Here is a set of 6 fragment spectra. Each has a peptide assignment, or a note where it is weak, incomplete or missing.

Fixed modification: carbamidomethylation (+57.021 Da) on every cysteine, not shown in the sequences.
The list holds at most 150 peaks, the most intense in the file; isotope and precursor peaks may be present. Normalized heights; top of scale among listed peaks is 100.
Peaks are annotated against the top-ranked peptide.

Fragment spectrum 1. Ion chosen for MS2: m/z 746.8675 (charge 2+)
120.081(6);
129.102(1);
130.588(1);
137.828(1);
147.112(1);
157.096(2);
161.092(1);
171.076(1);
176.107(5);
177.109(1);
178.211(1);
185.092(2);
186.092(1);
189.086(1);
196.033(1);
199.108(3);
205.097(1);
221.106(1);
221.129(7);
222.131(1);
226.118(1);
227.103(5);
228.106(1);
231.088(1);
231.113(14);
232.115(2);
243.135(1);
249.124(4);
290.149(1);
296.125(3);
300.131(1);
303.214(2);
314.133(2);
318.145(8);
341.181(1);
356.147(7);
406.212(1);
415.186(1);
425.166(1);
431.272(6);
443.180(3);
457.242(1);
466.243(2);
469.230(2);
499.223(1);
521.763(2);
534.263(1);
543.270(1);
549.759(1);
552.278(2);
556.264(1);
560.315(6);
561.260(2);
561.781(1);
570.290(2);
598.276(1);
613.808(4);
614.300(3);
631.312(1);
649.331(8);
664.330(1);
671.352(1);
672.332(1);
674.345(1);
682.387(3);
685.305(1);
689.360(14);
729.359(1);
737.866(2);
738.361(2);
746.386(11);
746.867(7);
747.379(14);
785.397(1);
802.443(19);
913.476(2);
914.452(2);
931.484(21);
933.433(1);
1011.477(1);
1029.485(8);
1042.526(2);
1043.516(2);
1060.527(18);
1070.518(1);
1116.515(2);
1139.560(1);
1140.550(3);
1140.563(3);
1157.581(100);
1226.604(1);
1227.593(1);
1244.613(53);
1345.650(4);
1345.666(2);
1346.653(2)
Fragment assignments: immonium F (120.081), y1-H2O (129.102), y1 (147.112), internal SP-CO (157.096), internal TS-CO (161.092), internal TS-H2O (171.076), internal SP (185.092), internal TS (189.086), internal PE-CO (199.108), a2 (221.129), a2 isotope (222.131), internal PE (227.103), internal PE isotope (228.106), b2-H2O (231.113), b2-H2O isotope (232.115), internal EL (243.135), b2 (249.124), internal SPE-H2O (296.125), y2 (303.214), internal SPE (314.133), b3-H2O (318.145), internal PEE (356.147), internal TSPE (415.186), y3 (431.272), internal SPEE (443.180), y7-H2O++ (457.242), y7++ (466.243), internal PEEL (469.230), y8-H2O++ (521.763), y4 (560.315), y9-H2O++ (570.290), internal PEELE (598.276), y10-H2O++ (613.808), y10-NH3++ (614.300), y11-H2O++ (664.330), y5-H2O (671.352), y5-NH3 (672.332), y5 (689.360), precursor-H2O++ (737.866), precursor-NH3++ (738.361), precursor++ (746.867), y6 (802.443), y7-H2O (913.476), y7-NH3 (914.452), y7 (931.484), y8-H2O (1042.526), y8 (1060.527), y9-H2O (1139.560), y9-NH3 (1140.550), y9 (1157.581), y10-H2O (1226.604), y10-NH3 (1227.593), y10 (1244.613), y11 (1345.666)
Sequences that fit:
* FTSPEELEEQRK 99%
Calculated mass: 1491.7205 Da
Error: -0.1 ppm
Intensity explained: 81%

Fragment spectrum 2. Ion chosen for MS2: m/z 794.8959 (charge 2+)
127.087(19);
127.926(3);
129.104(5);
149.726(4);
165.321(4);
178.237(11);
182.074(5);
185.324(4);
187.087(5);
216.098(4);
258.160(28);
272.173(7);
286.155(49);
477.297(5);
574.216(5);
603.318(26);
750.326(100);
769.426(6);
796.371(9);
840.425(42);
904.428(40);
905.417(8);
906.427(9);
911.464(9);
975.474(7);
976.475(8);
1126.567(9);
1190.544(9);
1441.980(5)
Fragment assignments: y1-H2O (129.104), a2 (258.160), b2 (286.155), y5 (603.318), y8-CH4SO (840.425), y8 (904.428), y9-CH4SO (911.464), y9 (975.474), y9 isotope (976.475), y11 (1190.544)
Sequences that fit:
* VWISQAPGM[Oxidation]PMVEK 90%
Calculated mass: 1587.7789 Da
Error: -1.1 ppm
Intensity explained: 50%

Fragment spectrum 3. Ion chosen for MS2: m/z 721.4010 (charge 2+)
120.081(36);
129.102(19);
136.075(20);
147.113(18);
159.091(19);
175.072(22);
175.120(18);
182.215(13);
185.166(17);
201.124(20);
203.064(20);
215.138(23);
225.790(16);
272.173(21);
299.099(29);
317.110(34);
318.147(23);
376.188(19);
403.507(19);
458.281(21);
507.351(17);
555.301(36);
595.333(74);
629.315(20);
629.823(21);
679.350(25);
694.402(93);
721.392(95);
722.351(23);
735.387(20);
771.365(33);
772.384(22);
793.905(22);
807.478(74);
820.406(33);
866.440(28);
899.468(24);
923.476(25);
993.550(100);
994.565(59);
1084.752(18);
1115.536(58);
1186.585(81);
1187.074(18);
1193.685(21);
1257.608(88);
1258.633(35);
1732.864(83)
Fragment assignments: immonium F (120.081), immonium W (159.091), y1 (175.120), y2 (272.173), b3-H2O (318.147), y4 (458.281), y5 (595.333), y6 (694.402), y7 (807.478), y10 (1193.685)
Sequences that fit:
* FTSLWLVHSVPR 99%
Calculated mass: 1440.7878 Da
Error: -0.2 ppm
Intensity explained: 24%

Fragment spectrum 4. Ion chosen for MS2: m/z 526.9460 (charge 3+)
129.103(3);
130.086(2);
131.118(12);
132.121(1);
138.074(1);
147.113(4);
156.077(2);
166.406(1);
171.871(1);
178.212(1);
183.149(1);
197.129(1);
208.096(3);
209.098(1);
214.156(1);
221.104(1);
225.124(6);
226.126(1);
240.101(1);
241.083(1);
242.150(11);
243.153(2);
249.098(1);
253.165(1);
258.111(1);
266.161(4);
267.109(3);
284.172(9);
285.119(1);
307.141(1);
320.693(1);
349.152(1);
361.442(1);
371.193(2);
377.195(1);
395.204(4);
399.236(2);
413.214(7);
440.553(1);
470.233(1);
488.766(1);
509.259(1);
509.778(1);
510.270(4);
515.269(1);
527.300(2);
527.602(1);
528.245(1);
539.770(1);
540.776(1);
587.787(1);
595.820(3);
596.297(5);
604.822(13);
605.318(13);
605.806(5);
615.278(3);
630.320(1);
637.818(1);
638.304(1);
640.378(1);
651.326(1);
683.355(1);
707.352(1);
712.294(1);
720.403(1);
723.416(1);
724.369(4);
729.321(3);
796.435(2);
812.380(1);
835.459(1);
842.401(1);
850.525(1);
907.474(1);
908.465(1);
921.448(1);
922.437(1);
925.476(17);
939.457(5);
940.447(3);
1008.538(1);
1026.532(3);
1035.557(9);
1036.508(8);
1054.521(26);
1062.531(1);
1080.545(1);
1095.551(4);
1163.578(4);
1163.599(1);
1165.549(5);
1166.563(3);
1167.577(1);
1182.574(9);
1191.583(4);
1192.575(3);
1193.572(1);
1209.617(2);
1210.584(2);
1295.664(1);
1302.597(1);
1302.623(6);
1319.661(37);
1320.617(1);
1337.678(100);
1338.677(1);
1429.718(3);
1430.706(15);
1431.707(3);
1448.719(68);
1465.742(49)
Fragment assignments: y1-H2O (129.103), y1-NH3 (130.086), y1 (147.113), a2 (214.156), b2-NH3 (225.124), b2-NH3 isotope (226.126), internal QE-H2O (240.101), b2 (242.150), b2 isotope (243.153), internal EH-H2O (249.098), internal QE (258.111), y2-H2O (266.161), internal EH (267.109), y2 (284.172), b5++ (320.693), b3 (371.193), y3-H2O (395.204), internal ELR (399.236), y3 (413.214), y8++ (470.233), y9-NH3++ (539.770), y10-H2O++ (595.820), y10++ (604.822), y5 (615.278), b5 (640.378), y6-NH3 (712.294), b6-NH3 (720.403), y12-H2O++ (724.369), y6 (729.321), y7 (842.401), b7 (850.525), y8-H2O (921.448), y8-NH3 (922.437), y8 (939.457), y9 (1095.551), b11 (1295.664), y11-H2O (1319.661), y11 (1337.678), y11 isotope (1338.677), y12-NH3 (1448.719), y12 (1465.742)
Sequences that fit:
* LQELRPLNSDEHK 99%
Calculated mass: 1577.8162 Da
Error: +0.0 ppm
Intensity explained: 65%
Protein: Ribosomal RNA-processing protein 7 homolog A (LOC113497865, A0A7E5VZ95)
Organism: Trichoplusia ni

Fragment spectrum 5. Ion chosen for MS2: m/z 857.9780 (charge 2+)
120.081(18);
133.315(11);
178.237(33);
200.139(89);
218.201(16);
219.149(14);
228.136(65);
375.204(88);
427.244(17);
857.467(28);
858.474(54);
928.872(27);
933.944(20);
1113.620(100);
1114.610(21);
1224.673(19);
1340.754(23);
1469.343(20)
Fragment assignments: immonium F (120.081), a2 (200.139), b2 (228.136), b3 (375.204), y10 (1113.620), y11-NH3 (1224.673), y12 (1340.754)
Sequences that fit:
* NIFVQPNTILINSNK 60%
* anything else 40%

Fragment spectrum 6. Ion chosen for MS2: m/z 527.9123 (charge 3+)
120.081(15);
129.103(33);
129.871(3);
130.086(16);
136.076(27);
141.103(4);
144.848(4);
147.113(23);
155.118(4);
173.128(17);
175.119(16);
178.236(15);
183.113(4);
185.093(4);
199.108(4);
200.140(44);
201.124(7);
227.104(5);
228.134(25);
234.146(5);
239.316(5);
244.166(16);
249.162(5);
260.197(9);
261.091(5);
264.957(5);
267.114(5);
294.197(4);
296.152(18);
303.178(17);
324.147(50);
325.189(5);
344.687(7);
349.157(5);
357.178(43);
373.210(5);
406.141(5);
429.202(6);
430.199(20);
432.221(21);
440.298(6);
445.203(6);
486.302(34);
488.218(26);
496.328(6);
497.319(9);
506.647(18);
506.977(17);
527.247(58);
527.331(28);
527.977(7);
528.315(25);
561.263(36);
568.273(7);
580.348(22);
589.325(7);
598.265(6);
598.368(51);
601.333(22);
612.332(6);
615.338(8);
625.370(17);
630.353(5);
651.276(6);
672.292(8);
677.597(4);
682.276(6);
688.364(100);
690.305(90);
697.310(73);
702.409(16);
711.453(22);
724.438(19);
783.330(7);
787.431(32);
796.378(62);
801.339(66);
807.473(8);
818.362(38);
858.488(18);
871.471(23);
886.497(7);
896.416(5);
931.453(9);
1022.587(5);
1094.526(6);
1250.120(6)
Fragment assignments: immonium Y (136.076), y1 (175.119), a2 (200.140), b2 (228.134), y2 (303.178), b3 (357.178), y3 (432.221), b4 (488.218), y4 (561.263), b5 (651.276), y5-H2O (672.292), y5 (690.305), y6-NH3 (801.339), y6 (818.362), y7 (931.453)
Sequences that fit:
* NIEMYLQEEEQR 99%
Calculated mass: 1580.7141 Da
Error: +0.6 ppm
Intensity explained: 30%

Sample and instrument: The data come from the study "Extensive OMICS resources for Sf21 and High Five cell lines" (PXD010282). Organisms in this study: Spodoptera frugiperda and Trichoplusia ni. The proteins had been digested by trypsin. Note that fragments of known charge are reported as if singly charged.